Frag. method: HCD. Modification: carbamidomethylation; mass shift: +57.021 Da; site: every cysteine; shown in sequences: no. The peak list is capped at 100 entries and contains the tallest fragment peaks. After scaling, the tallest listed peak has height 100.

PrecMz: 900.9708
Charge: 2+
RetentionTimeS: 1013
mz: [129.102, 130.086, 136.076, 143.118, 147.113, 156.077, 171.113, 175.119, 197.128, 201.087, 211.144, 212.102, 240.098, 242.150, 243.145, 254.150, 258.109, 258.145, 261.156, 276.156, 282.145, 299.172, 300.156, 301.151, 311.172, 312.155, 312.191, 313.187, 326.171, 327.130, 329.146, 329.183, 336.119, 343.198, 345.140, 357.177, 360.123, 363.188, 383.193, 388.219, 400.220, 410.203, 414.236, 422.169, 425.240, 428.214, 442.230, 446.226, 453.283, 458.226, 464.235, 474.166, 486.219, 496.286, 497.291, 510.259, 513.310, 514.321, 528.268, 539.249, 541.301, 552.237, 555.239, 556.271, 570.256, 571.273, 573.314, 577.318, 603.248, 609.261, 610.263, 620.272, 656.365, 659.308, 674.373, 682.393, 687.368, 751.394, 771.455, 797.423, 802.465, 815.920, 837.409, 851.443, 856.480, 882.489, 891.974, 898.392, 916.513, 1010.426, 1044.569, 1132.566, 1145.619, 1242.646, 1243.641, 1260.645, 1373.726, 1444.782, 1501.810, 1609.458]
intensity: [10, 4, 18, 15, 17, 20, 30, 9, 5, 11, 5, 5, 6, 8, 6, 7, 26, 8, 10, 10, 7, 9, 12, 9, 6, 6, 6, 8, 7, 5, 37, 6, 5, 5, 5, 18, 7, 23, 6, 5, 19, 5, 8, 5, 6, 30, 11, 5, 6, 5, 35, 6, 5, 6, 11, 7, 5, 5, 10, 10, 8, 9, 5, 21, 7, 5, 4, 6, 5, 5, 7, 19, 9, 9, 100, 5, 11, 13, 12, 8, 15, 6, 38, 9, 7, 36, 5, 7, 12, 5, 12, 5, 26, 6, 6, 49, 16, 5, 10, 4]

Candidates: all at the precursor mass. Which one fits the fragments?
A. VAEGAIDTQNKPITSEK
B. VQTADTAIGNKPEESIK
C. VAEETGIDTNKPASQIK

A. For the b and y ions, the match counts are 22 for A, 4 for B and 7 for C.

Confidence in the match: confident
Interpreted peaks:
- y1-H2O, 129.102
- y1-NH3, 130.086
- a2, 143.118
- y1, 147.113
- b2, 171.113
- internal AE, 201.087
- internal PI, 211.144
- internal AEG-H2O, 240.098
- internal GAI, 242.150
- internal NK, 243.145
- internal AEG, 258.109
- y2-H2O, 258.145
- y2, 276.156
- b3-H2O, 282.145
- b3, 300.156
- internal PIT, 312.191
- internal DTQ-H2O, 327.130
- internal AEGA, 329.146
- a4, 329.183
- internal DTQ, 345.140
- b4, 357.177
- y3, 363.188
- a5, 400.220
- b5-H2O, 410.203
- b5, 428.214
- y4-H2O, 446.226
- internal NKPI, 453.283
- internal IDTQ, 458.226
- y4, 464.235
- internal PITSE, 528.268
- b6, 541.301
- y10^2, 573.314
- y5, 577.318
- y6-H2O, 656.365
- y6, 674.373
- y12^2, 687.368
- y14^2, 751.394
- y7, 802.465
- y15^2, 815.920
- y16^2, 851.443
- precursor-H2O^2, 891.974
- y8, 916.513
- y9, 1044.569
- y10, 1145.619
- y11-H2O, 1242.646
- y11-H2O+i, 1243.641
- y11, 1260.645
- y12, 1373.726